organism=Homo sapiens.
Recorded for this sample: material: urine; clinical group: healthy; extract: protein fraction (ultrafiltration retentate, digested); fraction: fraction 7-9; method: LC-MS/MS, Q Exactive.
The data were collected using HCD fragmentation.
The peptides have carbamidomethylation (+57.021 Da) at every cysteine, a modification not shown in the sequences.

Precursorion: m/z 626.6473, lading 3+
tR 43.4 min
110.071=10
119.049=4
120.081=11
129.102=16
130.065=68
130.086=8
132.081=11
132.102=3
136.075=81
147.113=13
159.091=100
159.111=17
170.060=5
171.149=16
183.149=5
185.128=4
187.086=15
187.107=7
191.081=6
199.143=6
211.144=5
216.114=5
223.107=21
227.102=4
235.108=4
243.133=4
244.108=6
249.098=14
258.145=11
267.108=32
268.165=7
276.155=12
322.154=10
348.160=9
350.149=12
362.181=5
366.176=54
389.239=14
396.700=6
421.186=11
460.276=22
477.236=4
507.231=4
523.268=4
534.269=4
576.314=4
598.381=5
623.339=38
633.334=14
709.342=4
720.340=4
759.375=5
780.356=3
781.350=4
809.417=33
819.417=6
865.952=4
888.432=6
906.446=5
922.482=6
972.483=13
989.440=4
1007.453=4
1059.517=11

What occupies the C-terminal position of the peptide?
It is lysine (K).

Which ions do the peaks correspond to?
110.07: imm(H)
129.10: y1-H2O
130.09: y1-NH3
136.08: imm(Y)
147.11: y1
159.09: imm(W)
183.15: internal PL-CO
185.13: internal AL
211.14: internal PL
216.11: internal GW-CO
235.11: internal YA
243.13: internal LE
244.11: internal GW
249.10: b2-H2O
258.15: y2-H2O
267.11: b2
268.17: internal PLG
276.16: y2
322.15: internal YW-CO
350.15: internal YW
366.18: b3
389.24: y3
396.70: y6-NH3++
421.19: internal WYA
460.28: y4
477.24: internal YALE
534.27: internal WYAL
576.31: b5
623.34: y5
633.33: b6
809.42: y6
819.42: b7
888.43: b8-H2O
906.45: b8
972.48: y7
1059.52: y8

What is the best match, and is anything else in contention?
1. EHVPLGWSYWYALEK, probability 0.99

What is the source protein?
N-acetylglucosamine-6-sulfatase (GNS, P15586), residues 163 to 177.